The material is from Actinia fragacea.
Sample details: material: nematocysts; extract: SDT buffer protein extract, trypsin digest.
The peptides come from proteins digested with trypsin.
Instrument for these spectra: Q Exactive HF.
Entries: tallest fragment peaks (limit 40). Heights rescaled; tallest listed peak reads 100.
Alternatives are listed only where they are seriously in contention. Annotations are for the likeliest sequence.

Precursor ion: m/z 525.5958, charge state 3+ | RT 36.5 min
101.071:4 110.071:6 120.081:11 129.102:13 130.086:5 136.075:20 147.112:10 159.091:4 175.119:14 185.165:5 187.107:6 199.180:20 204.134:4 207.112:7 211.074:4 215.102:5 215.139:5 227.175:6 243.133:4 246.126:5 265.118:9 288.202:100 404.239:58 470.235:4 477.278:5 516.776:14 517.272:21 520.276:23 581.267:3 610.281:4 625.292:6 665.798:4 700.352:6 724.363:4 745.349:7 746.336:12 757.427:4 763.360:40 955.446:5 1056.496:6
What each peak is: y1 +K (147.112), y2 +G (204.134), y4 +HE (470.235), y8 (955.446), y9 +T (1056.496), y10^2 +Y (610.281), b2 +LL (227.175), y1-H2O (129.102), y1-NH3 (130.086), y2-NH3 (187.107), y5-NH3 (581.267), y11-H2O^2 (665.798), a2 (199.180), immonium Q (101.071), immonium H (110.071), immonium Y (136.075)
Peptide matches:
- LLEYTDEIQHEGK: 99%
PTMs: none
Theoretical neutral mass: 1573.7624 Da
Error: +2.0 ppm
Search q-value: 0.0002
Protein: Uncharacterized protein LOC116305325 (LOC116305325, A0A6P8IVQ3)
Position in protein: 191-203
Precursor neutral mass: 1573.766 Da
Stretches of unproven order: D6-Q9, H10-E11